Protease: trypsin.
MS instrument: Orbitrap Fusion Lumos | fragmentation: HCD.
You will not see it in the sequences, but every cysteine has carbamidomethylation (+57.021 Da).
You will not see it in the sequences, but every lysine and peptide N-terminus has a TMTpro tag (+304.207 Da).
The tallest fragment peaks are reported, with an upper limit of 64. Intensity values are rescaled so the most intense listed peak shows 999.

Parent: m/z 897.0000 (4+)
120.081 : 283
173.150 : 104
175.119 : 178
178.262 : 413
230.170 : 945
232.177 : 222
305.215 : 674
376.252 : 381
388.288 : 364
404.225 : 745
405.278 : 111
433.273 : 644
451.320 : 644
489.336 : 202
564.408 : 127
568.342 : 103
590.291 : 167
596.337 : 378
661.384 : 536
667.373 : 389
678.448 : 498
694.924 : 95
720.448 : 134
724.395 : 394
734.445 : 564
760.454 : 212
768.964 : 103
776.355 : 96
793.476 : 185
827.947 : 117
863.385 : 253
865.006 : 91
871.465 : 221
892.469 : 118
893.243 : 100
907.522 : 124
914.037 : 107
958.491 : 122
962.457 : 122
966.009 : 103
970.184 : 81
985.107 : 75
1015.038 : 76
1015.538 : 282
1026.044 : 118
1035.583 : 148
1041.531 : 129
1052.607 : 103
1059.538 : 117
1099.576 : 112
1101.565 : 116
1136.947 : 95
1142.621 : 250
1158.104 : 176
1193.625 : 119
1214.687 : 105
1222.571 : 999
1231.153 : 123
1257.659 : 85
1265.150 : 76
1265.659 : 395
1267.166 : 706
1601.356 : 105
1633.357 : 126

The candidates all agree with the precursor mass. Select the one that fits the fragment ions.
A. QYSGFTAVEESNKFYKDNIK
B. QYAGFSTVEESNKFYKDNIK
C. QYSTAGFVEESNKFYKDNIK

Selected: B, QYAGFSTVEESNKFYKDNIK. Counting the matched b and y ions gives 8 for A, 12 for B and 8 for C.

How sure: confident, 99%
Peak assignments:
immonium F	120.081
whole tag	305.215
a1	405.278
b1	433.273
y1	451.320
y2	564.408
a2	568.342
b2	596.337
b3	667.373
y3	678.448
y6^2+	694.924
b4	724.395
y4	793.476
b5	871.465
b6	958.491
b7-H2O	1041.531
b7	1059.538
Probably co-isolated: AIGDVFQKPYVSGEADAASR (3+, m/z 897.15): y1 175.119, y4 404.225, b2 489.336, y6 590.291, b4 661.384, b5 760.454, y8 776.355, y9 863.385, b6 907.522, y10 962.457, b7 1035.583, y12 1222.571